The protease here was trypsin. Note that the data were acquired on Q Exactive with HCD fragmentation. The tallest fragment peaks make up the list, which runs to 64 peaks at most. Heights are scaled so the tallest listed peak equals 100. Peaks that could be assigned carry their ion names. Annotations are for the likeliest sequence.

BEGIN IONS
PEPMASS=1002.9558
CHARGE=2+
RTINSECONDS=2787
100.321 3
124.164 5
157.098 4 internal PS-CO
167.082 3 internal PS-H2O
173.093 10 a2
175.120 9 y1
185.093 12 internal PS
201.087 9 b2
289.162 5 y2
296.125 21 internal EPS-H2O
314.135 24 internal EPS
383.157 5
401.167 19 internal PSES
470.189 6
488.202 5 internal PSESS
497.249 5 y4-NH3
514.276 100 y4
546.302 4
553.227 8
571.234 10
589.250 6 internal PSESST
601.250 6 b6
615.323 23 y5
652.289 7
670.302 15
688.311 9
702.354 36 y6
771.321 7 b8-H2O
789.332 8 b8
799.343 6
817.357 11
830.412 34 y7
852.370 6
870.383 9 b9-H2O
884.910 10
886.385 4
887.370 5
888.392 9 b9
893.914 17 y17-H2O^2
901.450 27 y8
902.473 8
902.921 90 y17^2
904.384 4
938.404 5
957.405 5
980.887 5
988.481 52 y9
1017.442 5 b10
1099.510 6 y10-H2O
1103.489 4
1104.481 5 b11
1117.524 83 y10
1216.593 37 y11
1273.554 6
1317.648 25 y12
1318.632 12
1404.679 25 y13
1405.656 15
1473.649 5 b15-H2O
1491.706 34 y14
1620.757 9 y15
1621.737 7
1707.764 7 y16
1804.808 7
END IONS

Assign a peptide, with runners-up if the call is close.
AEPSESSTVESAQSTPQNR, 99%

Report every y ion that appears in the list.
y1, y2, y4, y5, y6, y7, y8, y9, y10, y11, y12, y13, y14, y15, y16 and y17.

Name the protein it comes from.
PDS5 cohesin associated factor B (PDS5B, A0A8V0XT87, Gallus gallus), residues 1355 to 1373.

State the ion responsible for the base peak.
The signal at m/z 514.276 is annotated y4: the last 4 residues (PQNR), charge 1+.